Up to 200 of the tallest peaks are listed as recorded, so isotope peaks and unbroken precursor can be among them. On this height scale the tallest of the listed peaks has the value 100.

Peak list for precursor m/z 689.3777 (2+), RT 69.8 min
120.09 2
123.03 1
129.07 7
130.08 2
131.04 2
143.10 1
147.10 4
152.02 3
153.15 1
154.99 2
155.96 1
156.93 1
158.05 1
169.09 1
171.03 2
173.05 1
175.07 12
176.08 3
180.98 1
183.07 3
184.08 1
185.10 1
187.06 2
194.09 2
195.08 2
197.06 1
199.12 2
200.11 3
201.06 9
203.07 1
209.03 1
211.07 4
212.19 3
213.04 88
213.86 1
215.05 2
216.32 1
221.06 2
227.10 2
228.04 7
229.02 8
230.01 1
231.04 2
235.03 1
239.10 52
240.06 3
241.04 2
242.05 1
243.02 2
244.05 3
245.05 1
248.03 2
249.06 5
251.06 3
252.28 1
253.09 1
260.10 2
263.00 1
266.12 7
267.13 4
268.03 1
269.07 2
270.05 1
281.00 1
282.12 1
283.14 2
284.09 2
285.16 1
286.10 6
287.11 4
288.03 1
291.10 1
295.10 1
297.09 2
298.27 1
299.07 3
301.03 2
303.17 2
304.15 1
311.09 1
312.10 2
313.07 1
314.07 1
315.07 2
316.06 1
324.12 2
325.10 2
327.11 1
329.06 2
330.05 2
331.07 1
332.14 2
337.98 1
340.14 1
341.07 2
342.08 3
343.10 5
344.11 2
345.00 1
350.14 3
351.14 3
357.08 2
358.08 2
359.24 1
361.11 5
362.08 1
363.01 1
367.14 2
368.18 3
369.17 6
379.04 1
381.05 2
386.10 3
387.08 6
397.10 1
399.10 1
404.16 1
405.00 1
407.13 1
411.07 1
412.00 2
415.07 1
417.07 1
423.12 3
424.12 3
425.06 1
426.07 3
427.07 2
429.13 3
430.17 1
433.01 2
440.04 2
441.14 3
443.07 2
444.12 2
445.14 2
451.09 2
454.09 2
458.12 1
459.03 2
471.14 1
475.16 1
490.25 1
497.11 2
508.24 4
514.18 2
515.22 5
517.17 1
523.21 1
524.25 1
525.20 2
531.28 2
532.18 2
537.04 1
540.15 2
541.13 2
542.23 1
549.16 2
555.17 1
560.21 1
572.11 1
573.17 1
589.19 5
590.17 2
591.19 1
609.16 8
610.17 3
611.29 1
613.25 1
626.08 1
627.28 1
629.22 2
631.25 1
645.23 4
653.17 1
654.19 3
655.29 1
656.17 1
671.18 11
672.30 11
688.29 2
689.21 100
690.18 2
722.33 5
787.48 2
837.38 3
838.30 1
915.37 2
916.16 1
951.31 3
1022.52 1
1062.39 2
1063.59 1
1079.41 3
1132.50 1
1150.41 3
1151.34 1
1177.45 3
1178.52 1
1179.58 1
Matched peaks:
* 147.10 = y1
* 260.10 = y2
* 361.11 = y3
* 508.24 = y4
* 609.16 = y5
* 722.33 = y6
* 837.38 = y7
* 1079.41 = y10
* 228.04 = b2
* 299.07 = b3
* 211.07 = b2-NH3
* 200.11 = a2
* 120.09 = imm(F)
* 362.08 = y3 isotope
* 610.17 = y5 isotope
* 838.30 = y7 isotope
First choice: VQAGANDITFTLK, probable
PTMs: none
Molecular formula: C61H100N16O20
Error: +7.9 ppm
Protein match: Flagellin D (flaD, P0C6C6)
Location: 188-200
Observed mass: 1376.741 Da
Residues whose order the peaks leave open: V1-Q2, G4-N6

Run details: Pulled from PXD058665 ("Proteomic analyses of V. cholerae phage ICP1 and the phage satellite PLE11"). Species in the dataset: Vibrio cholerae O1 biovar El Tor str. N16961 and Vibrio phage ICP1_2006_E. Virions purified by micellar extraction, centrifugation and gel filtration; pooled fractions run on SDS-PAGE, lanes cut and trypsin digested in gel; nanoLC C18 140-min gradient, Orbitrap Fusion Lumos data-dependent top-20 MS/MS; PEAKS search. Sample conditions: strain: ICP1_2006_Dha_E deltaCRISPR deltacas2-3; material: purified ICP1 virions; genotype: PLE-negative host; treatment: infection with ICP1_2006_Dha_E deltaCRISPR deltacas2-3 at MOI 2.5. Digest: trypsin. Instrument and fragmentation method: Orbitrap Fusion Lumos, HCD. MS2 resolution: low (0.5 m/z tolerance).